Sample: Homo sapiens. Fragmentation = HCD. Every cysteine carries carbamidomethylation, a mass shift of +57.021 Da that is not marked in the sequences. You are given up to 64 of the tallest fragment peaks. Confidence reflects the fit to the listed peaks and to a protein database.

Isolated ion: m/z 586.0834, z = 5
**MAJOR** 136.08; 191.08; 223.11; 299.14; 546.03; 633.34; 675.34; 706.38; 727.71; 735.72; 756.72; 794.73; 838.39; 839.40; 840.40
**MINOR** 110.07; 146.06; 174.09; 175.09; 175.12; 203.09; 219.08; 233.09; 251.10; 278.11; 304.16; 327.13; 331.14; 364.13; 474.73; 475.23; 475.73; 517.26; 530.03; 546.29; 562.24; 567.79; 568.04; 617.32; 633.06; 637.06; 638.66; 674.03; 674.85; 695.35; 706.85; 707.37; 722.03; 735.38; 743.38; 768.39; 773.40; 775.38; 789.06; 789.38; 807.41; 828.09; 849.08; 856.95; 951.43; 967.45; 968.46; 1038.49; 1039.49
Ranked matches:
- MSYYNSPGLHVQHM[+15.9949]GTSHGITRPSPR (0.90)
Modifications: oxidation on M14 | Error: +1.5 ppm | Taxon: Homo sapiens | Observed mass: 2925.381 Da | Order not shown by the fragments: M1-S2, G8-L9, H10-V11, G15-P25
Ion assignments: 175.12 is y1; 633.34 is y12²⁺; 706.85 is y13²⁺; 775.38 is y14²⁺; 517.26 is y14³⁺; 839.40 is y15²⁺; 638.66 is y17³⁺; 695.35 is y19³⁺; 727.71 is y20³⁺; 756.72 is y21³⁺; 794.73 is y22³⁺; 849.08 is y23³⁺; 219.08 is b2; 674.85 is y13-CH4SO²⁺; 743.38 is y14-CH4SO²⁺; 807.41 is y15-CH4SO²⁺; 364.13 is b3-H2O; 191.08 is a2; 110.07 is Imm-H; 136.08 is Imm-Y